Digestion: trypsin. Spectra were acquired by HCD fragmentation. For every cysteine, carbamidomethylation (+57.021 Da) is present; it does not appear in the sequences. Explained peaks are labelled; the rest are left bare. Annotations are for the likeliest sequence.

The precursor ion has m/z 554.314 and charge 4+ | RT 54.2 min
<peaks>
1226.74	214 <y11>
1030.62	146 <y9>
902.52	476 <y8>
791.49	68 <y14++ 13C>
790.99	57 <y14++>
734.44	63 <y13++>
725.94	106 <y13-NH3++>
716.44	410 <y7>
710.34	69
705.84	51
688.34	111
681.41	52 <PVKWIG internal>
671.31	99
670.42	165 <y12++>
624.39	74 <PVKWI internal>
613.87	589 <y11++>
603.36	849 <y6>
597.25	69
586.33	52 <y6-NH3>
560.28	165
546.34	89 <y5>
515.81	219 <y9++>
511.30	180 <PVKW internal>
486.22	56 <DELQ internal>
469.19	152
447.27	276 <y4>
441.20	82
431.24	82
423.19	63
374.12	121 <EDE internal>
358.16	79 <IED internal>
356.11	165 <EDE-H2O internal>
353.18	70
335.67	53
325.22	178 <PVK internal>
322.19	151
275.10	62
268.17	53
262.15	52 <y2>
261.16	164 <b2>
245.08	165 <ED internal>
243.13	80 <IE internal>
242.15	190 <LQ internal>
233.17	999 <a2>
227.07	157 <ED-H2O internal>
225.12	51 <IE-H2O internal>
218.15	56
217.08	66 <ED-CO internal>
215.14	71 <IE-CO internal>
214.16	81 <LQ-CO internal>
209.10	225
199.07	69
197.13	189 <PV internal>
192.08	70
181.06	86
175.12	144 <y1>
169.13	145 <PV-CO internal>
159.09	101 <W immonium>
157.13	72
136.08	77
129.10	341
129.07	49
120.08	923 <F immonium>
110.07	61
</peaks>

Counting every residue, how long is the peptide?
The peptide has 19 residues.

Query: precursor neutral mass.
Evaluating 4 × (m/z − 1.00728) gives 2213.227 Da.

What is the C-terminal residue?
That is arginine (R).

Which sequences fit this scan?
FIEDELQIPVKWIGVGKSR [confident, 99%]

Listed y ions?
y1, y2, y4, y5, y6, y7, y8, y9, y11, y12, y13 and y14.